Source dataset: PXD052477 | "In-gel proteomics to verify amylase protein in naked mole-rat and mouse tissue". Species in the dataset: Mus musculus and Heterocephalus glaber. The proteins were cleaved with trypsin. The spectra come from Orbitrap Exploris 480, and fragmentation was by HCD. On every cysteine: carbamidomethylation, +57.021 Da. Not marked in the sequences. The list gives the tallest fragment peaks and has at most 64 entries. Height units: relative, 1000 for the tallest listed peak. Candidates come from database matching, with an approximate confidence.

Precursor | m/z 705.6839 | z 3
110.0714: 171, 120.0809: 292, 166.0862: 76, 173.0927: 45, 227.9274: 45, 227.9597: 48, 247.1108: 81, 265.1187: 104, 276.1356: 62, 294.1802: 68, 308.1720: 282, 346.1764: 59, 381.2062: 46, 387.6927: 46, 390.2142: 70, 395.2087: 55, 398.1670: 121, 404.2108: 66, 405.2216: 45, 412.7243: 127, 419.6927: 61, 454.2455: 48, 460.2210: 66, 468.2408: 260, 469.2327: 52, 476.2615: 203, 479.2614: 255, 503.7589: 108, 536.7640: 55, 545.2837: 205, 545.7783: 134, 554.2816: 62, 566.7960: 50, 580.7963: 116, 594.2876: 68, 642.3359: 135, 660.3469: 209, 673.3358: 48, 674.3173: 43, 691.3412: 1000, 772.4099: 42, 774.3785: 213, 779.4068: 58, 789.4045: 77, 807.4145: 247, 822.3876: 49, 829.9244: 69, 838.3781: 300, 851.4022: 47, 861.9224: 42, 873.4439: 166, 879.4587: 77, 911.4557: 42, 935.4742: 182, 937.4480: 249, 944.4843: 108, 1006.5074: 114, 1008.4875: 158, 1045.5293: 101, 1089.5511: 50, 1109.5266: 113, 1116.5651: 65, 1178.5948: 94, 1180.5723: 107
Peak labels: 294.1802 y2 +FK, 479.2614 y4 +GQ, 594.2876 y5 +D, 691.3412 y6 +P, 346.1764 y6++, 838.3781 y7 +M[Oxidation], 419.6927 y7++, 937.4480 y8 +V, 1008.4875 y9 +A, 1109.5266 y10 +T, 1180.5723 y11 +A, 308.1720 b3 +IGH, 405.2216 b4 +P, 476.2615 b5 +A, 660.3469 b7 +PS, 807.4145 b8 +F, 404.2108 b8++, 935.4742 b9 +Q, 468.2408 b9++, 1006.5074 b10 +A, 503.7589 b10++, 554.2816 b11++ +T, 1178.5948 b12 +A, 673.3358 y6-H2O, 674.3173 y6-NH3, 774.3785 y7-CH4SO, 387.6927 y7-CH4SO++, 873.4439 y8-CH4SO, 460.2210 y8-H2O++, 944.4843 y9-CH4SO, 1045.5293 y10-CH4SO, 1116.5651 y11-CH4SO, 642.3359 b7-H2O, 789.4045 b8-H2O, 395.2087 b8-H2O++, 1089.5511 b11-H2O, 545.2837 b11-H2O++, 580.7963 b12-H2O++, 173.0927 internal AT, 247.1108 internal VM[Oxidation], 276.1356 internal FQ, 398.1670 internal PDGQ, 110.0714 imm H, 120.0809 imm F
Candidates: {"IGHPAPSFQATAVM[Oxidation]PDGQFK": 0.99}
Formula: C95H143N25O28S
Mass error: +2.1 ppm
Share of listed intensity explained: 84%
Residues the ladder does not order: I1-H3, P6-S7, G17-Q18, F19-K20